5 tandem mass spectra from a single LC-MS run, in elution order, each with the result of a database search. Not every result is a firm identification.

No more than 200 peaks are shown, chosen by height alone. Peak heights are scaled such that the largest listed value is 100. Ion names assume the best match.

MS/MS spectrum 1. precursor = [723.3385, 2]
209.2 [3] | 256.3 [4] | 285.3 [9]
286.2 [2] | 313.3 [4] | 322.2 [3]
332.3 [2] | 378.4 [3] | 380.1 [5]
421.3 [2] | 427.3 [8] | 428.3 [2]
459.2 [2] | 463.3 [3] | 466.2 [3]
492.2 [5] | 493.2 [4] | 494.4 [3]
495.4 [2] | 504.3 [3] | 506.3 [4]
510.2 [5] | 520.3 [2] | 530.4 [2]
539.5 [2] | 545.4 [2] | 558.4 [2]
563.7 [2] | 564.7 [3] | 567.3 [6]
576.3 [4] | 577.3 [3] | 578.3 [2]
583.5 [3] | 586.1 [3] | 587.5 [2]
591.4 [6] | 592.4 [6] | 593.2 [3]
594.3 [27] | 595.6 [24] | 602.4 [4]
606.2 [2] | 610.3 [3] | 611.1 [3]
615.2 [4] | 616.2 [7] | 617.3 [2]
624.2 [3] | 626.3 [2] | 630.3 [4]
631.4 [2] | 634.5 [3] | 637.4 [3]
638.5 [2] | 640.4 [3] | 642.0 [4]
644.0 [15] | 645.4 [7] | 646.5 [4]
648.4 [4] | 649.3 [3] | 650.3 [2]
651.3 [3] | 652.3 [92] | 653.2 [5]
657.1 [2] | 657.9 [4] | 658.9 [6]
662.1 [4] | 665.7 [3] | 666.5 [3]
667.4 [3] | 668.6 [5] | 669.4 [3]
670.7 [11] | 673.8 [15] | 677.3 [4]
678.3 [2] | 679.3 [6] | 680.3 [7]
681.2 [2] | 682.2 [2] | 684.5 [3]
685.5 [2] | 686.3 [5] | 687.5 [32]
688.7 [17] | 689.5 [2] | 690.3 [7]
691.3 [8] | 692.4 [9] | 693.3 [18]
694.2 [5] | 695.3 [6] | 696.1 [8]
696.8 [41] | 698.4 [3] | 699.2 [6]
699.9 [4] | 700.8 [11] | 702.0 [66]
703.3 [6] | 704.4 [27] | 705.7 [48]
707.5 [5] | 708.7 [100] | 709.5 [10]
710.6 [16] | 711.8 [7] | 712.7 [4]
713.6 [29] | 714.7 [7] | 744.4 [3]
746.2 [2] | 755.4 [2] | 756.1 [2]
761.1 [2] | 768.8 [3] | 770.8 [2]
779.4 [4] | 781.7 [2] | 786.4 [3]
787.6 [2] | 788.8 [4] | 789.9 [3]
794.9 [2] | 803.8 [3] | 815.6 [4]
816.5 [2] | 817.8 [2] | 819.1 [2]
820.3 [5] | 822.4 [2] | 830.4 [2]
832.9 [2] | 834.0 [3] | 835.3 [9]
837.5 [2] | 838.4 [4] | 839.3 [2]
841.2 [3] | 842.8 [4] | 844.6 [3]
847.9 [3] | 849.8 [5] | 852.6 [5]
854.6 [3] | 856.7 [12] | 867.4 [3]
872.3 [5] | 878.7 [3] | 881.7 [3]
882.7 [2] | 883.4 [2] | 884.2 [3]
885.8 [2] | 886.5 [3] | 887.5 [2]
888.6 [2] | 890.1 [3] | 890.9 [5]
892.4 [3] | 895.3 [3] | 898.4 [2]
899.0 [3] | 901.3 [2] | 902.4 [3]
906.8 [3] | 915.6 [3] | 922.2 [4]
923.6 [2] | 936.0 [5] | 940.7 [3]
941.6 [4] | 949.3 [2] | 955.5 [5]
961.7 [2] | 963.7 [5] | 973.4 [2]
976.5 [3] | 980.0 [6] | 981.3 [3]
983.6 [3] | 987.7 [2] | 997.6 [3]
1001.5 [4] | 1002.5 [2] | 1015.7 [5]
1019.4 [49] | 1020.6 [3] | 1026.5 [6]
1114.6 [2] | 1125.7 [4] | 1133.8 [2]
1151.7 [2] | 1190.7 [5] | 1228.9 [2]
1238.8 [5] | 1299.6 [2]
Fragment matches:
285.3: a3
332.3: y3
427.3: b4
428.3: b4 13C
463.3: y4
506.3: b5-H2O
592.4: y5
594.3: b6-NH3
595.6: y11++
652.3: y12++
704.4: y6-NH3
835.3: y7
1019.4: y9
1020.6: y9 13C
1299.6: b12
Interpretation: (carb)-VLGNPSNEEMNAK [90%]

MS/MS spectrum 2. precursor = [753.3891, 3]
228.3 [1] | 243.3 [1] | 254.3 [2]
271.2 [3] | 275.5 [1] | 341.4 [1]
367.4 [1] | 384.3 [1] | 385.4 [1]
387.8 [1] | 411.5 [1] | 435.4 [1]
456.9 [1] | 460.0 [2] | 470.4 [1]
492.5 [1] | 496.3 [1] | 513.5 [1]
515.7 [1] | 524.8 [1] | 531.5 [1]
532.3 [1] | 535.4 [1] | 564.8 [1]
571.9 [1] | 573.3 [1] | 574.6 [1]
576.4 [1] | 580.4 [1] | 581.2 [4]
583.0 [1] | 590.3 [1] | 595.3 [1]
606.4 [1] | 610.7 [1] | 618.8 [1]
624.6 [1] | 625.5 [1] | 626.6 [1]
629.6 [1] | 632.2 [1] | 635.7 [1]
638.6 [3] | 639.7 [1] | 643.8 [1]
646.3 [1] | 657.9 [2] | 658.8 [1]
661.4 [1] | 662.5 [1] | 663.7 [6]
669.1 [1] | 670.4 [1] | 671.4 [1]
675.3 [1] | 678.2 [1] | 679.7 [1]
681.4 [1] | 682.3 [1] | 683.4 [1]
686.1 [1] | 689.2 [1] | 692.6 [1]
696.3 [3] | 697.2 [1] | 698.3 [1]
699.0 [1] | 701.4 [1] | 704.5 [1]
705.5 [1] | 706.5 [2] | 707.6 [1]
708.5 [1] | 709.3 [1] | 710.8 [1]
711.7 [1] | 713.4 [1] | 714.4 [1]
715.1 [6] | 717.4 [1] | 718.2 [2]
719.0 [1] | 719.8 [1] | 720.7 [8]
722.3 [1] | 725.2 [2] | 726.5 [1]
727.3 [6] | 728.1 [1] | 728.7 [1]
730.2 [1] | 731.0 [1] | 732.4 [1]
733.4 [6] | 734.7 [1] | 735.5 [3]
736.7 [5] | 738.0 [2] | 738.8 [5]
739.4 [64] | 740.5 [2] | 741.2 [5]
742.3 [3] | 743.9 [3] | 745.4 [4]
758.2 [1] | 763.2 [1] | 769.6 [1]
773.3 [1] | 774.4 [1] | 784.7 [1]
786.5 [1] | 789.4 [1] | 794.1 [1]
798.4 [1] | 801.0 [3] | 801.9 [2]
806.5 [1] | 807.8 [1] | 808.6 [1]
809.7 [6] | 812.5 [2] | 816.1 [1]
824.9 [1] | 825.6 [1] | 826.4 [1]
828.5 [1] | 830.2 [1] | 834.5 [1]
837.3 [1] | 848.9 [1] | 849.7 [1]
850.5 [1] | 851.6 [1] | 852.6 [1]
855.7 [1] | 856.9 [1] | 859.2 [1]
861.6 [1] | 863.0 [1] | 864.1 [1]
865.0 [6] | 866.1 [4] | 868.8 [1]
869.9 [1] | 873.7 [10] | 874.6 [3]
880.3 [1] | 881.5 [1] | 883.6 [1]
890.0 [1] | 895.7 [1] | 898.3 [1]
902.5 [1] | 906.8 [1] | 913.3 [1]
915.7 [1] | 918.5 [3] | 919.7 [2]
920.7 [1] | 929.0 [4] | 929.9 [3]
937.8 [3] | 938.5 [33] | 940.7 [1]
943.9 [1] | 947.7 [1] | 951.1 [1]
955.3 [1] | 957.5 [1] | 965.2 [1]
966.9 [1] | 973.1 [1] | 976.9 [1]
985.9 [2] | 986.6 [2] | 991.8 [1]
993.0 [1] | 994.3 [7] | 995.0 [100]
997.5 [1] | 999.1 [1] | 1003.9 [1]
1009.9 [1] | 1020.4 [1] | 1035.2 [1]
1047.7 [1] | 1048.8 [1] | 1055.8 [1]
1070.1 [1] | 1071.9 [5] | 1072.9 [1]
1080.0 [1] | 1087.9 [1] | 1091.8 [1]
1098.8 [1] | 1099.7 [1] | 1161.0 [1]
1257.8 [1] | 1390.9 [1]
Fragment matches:
271.2: b2
638.6: y11++
745.4: y13++
809.7: y14++
873.7: y15++
918.5: y8
919.7: y8 13C
929.0: y16-H2O++
937.8: y16++
Interpretation: (carb)-VKLEQQVDDLEGSLEQEKK [65%] / VK(carb)LEQQVDDLEGSLEQEKK [25%]
Same sequence; the site is what is uncertain.

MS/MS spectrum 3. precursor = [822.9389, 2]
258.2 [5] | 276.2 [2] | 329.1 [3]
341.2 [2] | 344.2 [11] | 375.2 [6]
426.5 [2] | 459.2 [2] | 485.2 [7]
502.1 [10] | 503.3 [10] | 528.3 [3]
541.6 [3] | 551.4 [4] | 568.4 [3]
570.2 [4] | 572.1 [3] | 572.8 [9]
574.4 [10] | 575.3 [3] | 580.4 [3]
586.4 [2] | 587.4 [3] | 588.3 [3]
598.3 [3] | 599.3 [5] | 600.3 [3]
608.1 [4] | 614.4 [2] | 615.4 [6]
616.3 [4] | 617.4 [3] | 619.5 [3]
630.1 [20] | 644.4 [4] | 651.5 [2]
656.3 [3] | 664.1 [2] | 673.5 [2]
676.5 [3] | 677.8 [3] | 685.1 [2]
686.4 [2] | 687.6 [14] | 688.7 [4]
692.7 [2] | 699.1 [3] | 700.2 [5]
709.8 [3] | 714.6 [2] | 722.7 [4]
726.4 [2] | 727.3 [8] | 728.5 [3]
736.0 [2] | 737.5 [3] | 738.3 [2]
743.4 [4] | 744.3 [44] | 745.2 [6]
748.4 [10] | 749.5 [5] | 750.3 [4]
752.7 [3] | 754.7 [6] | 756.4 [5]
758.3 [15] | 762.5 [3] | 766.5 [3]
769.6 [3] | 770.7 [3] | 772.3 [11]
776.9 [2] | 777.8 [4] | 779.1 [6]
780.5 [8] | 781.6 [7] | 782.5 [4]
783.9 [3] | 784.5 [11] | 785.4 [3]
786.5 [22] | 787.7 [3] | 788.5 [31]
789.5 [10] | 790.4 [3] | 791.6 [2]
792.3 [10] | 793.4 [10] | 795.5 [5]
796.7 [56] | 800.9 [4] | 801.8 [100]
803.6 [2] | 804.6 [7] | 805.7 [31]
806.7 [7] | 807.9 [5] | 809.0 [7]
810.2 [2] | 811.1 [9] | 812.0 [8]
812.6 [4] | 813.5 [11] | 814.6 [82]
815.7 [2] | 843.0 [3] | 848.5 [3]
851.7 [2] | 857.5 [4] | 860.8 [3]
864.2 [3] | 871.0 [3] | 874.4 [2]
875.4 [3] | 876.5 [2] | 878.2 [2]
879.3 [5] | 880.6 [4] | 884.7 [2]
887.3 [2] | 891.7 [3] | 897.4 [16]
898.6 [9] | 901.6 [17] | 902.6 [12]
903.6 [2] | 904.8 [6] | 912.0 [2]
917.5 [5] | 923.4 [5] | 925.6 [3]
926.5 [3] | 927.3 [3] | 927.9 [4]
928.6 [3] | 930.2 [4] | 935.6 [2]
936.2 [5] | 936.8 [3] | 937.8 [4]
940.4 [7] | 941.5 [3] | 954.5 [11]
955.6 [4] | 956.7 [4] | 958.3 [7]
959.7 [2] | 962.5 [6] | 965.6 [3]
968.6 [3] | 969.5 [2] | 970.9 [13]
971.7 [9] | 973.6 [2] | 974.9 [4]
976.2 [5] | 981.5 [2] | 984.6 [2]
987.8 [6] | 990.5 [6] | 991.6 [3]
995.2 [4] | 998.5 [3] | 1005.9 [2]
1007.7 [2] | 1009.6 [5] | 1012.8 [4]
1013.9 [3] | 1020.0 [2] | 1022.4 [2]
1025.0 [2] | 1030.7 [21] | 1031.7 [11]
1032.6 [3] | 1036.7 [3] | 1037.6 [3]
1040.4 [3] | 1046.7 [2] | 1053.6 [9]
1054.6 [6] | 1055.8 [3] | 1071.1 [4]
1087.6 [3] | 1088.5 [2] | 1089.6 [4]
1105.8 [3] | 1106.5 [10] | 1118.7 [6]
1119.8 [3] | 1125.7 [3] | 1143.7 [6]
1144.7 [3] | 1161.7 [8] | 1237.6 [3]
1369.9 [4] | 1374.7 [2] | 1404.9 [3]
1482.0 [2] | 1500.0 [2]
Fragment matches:
276.2: y2
375.2: y3
502.1: b4
503.3: y4
572.8: y10++
574.4: y5
575.3: y5 13C
630.1: y11++
687.6: y6 or y12++
726.4: b6-H2O
744.3: b6
745.2: b6 13C
788.5: y7
789.5: y7 13C
857.5: b7
901.6: y8
902.6: y8 13C
940.4: b8-H2O
941.5: b8-H2O 13C
1030.7: y9
1031.7: y9 13C
1053.6: b9-H2O
1054.6: b9-H2O 13C
1143.7: y10
1144.7: y10 13C
Interpretation: (carb)-DIDDLELTLAKVEK [85%]

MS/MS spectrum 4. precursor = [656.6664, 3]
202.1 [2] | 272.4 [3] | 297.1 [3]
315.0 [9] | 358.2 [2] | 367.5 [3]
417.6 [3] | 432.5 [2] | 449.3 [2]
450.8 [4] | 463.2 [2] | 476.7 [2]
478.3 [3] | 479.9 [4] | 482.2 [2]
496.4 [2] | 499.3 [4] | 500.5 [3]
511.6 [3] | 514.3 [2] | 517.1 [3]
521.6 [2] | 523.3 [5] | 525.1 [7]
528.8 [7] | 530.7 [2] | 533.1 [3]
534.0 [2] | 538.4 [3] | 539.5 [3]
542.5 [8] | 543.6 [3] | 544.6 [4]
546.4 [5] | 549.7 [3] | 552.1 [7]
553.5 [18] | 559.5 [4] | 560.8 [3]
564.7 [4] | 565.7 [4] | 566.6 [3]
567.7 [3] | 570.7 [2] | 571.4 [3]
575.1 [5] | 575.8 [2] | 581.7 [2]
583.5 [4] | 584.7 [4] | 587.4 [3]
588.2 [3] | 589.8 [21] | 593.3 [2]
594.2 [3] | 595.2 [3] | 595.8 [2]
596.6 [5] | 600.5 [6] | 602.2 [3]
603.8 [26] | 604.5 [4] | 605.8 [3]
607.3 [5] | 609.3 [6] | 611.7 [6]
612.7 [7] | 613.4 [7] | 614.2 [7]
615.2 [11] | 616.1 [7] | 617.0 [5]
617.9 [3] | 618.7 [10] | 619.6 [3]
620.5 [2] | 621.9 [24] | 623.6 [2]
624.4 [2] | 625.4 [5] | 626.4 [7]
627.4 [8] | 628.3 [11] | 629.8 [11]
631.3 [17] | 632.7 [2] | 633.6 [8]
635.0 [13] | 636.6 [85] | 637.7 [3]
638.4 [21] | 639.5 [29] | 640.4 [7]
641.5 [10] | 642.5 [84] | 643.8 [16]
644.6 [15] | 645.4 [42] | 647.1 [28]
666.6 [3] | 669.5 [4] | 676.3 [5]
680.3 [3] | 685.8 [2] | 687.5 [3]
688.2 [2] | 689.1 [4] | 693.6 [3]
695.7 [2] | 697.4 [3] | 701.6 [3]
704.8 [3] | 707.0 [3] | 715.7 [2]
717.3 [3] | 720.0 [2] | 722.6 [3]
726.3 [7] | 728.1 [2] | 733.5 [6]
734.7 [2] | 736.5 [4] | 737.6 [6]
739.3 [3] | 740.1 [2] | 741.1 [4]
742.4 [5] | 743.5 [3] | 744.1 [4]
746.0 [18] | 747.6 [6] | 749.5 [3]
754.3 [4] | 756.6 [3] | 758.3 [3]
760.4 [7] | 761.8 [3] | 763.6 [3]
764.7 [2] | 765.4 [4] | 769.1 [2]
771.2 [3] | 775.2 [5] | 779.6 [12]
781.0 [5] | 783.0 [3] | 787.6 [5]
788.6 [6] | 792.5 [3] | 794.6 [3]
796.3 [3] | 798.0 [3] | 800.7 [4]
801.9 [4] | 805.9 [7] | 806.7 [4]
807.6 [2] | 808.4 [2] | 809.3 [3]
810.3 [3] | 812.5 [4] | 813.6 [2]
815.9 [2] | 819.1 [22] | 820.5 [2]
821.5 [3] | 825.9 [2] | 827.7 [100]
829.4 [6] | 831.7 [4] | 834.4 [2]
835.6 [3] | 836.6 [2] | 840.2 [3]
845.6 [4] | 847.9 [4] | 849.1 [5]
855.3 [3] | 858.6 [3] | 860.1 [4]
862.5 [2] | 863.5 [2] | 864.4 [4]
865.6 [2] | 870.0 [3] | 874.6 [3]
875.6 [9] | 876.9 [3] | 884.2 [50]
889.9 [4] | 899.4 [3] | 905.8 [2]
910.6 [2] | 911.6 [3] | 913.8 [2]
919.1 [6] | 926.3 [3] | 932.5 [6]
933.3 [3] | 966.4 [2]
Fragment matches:
315.0: b3
478.3: b4
553.5: y10++
589.8: y15+++
603.8: y11++
618.7: b11++ or y16+++
631.3: b5-H2O
746.0: y13++
827.7: y14++
863.5: b7
884.2: y15++
Interpretation: NSIYK(carb)LTGAIMHFGNMK [90%]

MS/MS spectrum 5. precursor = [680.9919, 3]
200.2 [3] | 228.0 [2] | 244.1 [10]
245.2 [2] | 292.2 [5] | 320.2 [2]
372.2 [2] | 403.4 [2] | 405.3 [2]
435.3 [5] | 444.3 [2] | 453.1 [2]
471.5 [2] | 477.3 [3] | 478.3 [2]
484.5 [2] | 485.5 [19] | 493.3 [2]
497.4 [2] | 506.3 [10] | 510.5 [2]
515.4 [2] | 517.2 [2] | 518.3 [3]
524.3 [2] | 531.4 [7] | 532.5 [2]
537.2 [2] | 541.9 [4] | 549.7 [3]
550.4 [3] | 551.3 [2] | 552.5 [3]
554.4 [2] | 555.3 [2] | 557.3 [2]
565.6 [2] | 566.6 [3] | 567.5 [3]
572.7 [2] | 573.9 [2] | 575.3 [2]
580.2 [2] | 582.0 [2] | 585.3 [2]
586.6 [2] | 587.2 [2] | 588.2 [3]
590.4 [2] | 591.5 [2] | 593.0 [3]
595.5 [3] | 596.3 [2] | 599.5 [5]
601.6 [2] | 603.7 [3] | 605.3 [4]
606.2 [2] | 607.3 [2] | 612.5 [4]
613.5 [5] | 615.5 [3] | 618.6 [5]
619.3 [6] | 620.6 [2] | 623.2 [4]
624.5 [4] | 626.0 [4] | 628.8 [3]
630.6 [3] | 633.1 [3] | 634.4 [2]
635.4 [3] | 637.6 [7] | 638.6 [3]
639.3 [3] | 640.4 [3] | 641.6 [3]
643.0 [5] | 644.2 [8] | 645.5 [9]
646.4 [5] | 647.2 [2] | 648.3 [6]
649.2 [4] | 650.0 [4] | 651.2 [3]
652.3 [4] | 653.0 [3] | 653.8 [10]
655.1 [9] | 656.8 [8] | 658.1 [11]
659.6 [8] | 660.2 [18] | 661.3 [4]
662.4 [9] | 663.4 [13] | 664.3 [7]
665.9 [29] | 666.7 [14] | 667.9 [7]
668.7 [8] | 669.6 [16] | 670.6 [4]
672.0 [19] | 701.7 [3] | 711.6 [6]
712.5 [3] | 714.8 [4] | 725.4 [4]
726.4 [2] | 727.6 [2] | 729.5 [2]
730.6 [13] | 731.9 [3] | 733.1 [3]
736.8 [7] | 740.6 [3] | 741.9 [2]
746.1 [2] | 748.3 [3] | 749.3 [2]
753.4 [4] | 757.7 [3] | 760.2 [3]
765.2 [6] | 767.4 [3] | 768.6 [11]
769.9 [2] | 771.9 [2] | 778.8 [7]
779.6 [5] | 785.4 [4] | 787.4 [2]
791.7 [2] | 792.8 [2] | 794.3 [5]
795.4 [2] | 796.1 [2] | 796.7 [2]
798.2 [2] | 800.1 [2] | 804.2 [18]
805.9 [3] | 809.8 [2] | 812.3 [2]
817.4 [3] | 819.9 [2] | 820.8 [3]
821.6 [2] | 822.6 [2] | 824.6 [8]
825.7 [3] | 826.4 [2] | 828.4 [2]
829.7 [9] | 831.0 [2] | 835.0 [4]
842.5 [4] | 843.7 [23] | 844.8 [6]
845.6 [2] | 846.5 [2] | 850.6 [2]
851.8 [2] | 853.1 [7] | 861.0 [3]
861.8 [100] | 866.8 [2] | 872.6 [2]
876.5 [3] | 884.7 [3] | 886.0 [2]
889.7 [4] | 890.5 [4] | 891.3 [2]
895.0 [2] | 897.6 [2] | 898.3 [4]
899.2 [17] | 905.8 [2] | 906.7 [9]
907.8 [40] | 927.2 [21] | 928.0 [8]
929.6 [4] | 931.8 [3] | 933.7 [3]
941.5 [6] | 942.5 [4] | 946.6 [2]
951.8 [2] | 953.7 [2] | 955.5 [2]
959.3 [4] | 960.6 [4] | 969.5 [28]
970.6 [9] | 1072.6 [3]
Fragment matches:
485.5: y8++
665.9: y11++
725.4: y6
726.4: y6 13C
730.6: y12++
804.2: y13++
812.3: b6
861.8: y14++
927.2: y15++
969.5: y8
970.6: y8 13C
Interpretation: (cam)-MMDFETFLPM(ox)LQHISK [55%] / (cam)-MMDFETFLP(ox)MLQHISK [15%] / M(cam)MDFETFLPM(ox)LQHISK [10%]
Same sequence; the site is what is uncertain.

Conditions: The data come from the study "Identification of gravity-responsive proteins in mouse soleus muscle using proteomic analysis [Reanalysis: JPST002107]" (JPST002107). Source species: Mus musculus. Experimental condition: strain: C57BL/6J; material: soleus muscle; treatment: hindlimb unloading. The digest was prepared with trypsin. MS/MS acquired on LTQ Orbitrap Elite. Expect fragment mass errors of up to 0.5 m/z.